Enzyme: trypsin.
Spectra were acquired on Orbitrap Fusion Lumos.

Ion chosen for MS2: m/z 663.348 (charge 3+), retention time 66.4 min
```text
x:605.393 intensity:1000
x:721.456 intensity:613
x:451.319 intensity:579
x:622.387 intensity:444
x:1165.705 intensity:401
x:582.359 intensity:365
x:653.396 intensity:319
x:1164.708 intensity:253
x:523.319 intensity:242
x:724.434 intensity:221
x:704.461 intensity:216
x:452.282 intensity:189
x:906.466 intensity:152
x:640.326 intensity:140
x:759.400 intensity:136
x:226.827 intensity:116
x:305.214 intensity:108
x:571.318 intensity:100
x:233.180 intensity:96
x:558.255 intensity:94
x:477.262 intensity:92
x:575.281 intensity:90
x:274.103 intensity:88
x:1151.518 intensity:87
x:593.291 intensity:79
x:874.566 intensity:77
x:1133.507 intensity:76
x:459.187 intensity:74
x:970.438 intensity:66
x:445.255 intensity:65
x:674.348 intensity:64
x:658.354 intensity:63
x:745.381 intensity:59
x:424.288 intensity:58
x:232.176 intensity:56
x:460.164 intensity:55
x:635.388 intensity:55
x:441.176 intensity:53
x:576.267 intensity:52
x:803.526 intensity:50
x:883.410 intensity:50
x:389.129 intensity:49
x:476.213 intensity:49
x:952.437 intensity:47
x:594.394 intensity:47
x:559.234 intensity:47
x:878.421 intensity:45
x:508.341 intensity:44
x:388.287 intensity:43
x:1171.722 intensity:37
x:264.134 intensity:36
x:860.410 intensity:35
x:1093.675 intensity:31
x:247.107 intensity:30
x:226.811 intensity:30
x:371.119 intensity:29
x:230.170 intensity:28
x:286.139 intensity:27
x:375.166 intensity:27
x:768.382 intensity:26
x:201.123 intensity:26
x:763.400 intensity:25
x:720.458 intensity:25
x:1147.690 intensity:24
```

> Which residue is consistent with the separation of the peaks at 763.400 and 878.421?
Observed 115.021, residue mass 115.027, matched to aspartate (D).

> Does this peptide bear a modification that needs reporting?
Yes, a TMTpro tag on K16.

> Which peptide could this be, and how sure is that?
* QYTTVVADTGDIAAMK[+304.2071] 99%

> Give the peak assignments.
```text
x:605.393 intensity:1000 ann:n/a
x:721.456 intensity:613 ann:n/a
x:451.319 intensity:579 ann:y1
x:622.387 intensity:444 ann:n/a
x:1165.705 intensity:401 ann:n/a
x:582.359 intensity:365 ann:y2
x:653.396 intensity:319 ann:y3
x:1164.708 intensity:253 ann:n/a
x:523.319 intensity:242 ann:n/a
x:724.434 intensity:221 ann:y4
x:704.461 intensity:216 ann:n/a
x:452.282 intensity:189 ann:n/a
x:906.466 intensity:152 ann:n/a
x:640.326 intensity:140 ann:y10-NH3(2+)
x:759.400 intensity:136 ann:n/a
x:226.827 intensity:116 ann:n/a
x:305.214 intensity:108 ann:tag ion
x:571.318 intensity:100 ann:n/a
x:233.180 intensity:96 ann:n/a
x:558.255 intensity:94 ann:n/a
x:477.262 intensity:92 ann:n/a
x:575.281 intensity:90 ann:b5-H2O
x:274.103 intensity:88 ann:int(DTG)
x:1151.518 intensity:87 ann:b11
x:593.291 intensity:79 ann:b5
x:874.566 intensity:77 ann:n/a
x:1133.507 intensity:76 ann:b11-H2O
x:459.187 intensity:74 ann:n/a
x:970.438 intensity:66 ann:n/a
x:445.255 intensity:65 ann:n/a
x:674.348 intensity:64 ann:b6-H2O
x:658.354 intensity:63 ann:n/a
x:745.381 intensity:59 ann:b7-H2O
x:424.288 intensity:58 ann:n/a
x:232.176 intensity:56 ann:n/a
x:460.164 intensity:55 ann:n/a
x:635.388 intensity:55 ann:y3-H2O
x:441.176 intensity:53 ann:n/a
x:576.267 intensity:52 ann:b5-NH3
x:803.526 intensity:50 ann:n/a
x:883.410 intensity:50 ann:n/a
x:389.129 intensity:49 ann:int(DTGD)
x:476.213 intensity:49 ann:b4-H2O
x:952.437 intensity:47 ann:n/a
x:594.394 intensity:47 ann:n/a
x:559.234 intensity:47 ann:n/a
x:878.421 intensity:45 ann:b8
x:508.341 intensity:44 ann:n/a
x:388.287 intensity:43 ann:n/a
x:1171.722 intensity:37 ann:n/a
x:264.134 intensity:36 ann:a2
x:860.410 intensity:35 ann:b8-H2O
x:1093.675 intensity:31 ann:n/a
x:247.107 intensity:30 ann:n/a
x:226.811 intensity:30 ann:n/a
x:371.119 intensity:29 ann:n/a
x:230.170 intensity:28 ann:n/a
x:286.139 intensity:27 ann:int(VAD)
x:375.166 intensity:27 ann:b3-H2O
x:768.382 intensity:26 ann:n/a
x:201.123 intensity:26 ann:n/a
x:763.400 intensity:25 ann:b7
x:720.458 intensity:25 ann:n/a
x:1147.690 intensity:24 ann:n/a
```